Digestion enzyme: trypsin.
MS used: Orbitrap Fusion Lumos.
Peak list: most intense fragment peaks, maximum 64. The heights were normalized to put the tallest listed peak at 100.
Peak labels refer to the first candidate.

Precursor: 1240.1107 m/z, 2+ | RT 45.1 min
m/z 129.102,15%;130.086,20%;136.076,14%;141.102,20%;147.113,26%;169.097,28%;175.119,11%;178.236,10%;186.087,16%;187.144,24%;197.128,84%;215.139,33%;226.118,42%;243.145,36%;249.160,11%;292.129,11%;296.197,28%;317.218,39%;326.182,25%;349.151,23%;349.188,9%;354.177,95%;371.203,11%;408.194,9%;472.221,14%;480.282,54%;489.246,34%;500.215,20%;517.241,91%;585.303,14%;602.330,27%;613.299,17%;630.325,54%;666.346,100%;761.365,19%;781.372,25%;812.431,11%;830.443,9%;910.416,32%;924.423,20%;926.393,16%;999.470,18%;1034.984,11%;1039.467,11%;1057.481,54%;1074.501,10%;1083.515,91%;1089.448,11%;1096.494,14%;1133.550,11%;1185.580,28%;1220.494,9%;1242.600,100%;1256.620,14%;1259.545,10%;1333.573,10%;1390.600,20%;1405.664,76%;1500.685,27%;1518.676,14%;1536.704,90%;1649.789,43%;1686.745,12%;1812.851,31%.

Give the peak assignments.
y1 +K at 147.11 | y3 +GI at 317.22 | y4 +Y at 480.28 | y6 +GE at 666.35 | y7 +D at 781.37 | y8 +E at 910.42 | y9 +F at 1057.48 | y10 +K at 1185.58 | y11 +G at 1242.60 | y12 +Y at 1405.66 | y13 +M at 1536.70 | y14 +I at 1649.79 | y15 +Y at 1812.85 | y17^2 +GQ at 999.47 | y18^2 +A at 1034.98 | y19^2 +P at 1083.52 | b2 +IT at 215.14 | b8 at 830.44 | y1-H2O at 129.10 | y1-NH3 at 130.09 | y9-H2O at 1039.47 | y19-H2O^2 at 1074.50 | b2-H2O at 197.13 | b3-H2O at 296.20 | b8-H2O at 812.43 | a2 at 187.14 | internal PA-CO at 141.10 | internal PA at 169.10 | internal GQ at 186.09 | internal PAG at 226.12 | internal QY at 292.13 | internal GQY at 349.15 | internal YGK at 349.19 | internal PAGQ at 354.18 | internal YIM at 408.19 | internal PAGQY at 517.24 | internal PAGQYI at 630.33 | Y immonium at 136.08

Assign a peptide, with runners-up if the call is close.
ITVPAGQYIMYGKFEDGEYGIK, probability 99%

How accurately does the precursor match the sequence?
Error in ppm: -2.9 (calculated m/z 1240.1143).

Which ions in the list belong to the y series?
y1, y3, y4, y6, y7, y8, y9, y10, y11, y12, y13, y14, y15, y17, y18 and y19.